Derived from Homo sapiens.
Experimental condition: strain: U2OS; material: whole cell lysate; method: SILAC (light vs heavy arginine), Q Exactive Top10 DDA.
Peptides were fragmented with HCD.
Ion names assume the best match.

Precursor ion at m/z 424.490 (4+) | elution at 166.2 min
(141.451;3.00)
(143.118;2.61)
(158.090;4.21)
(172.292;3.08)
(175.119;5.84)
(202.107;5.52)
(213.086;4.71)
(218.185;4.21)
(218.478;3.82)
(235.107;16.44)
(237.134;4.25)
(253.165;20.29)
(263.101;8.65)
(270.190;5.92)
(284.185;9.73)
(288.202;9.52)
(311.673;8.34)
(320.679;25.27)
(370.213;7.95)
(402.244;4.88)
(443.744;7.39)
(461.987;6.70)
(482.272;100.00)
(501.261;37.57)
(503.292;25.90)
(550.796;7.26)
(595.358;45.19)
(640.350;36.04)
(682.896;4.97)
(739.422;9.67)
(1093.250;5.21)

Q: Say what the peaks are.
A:
175.119 → y1
288.202 → y2
402.244 → y3
503.292 → y4
640.350 → y5
320.679 → y5++
739.422 → y6
370.213 → y6++
443.744 → y7++
501.261 → y8++
550.796 → y9++
270.190 → b2
482.272 → b4
595.358 → b5
158.090 → y1-NH3
311.673 → y5-H2O++
253.165 → b2-NH3
213.086 → int. PD
235.107 → int. N(+0.98)F-CO
237.134 → int. VH
263.101 → int. N(+0.98)F

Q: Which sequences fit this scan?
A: IRPDIVN(+0.98)FVHTNLR
Conf.: confident, 99%
Other contenders: none found

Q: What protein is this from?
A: Large ribosomal subunit protein uL4 (RPL4, P36578), residues 32 to 45.

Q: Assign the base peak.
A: For m/z 482.272, the assignment is b4: the first 4 residues (IRPD), charge 1+.

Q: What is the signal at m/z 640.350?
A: Identity of m/z 640.350: y5 - the last 5 residues (HTNLR), charge 1+.

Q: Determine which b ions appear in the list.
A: b2, b4 and b5.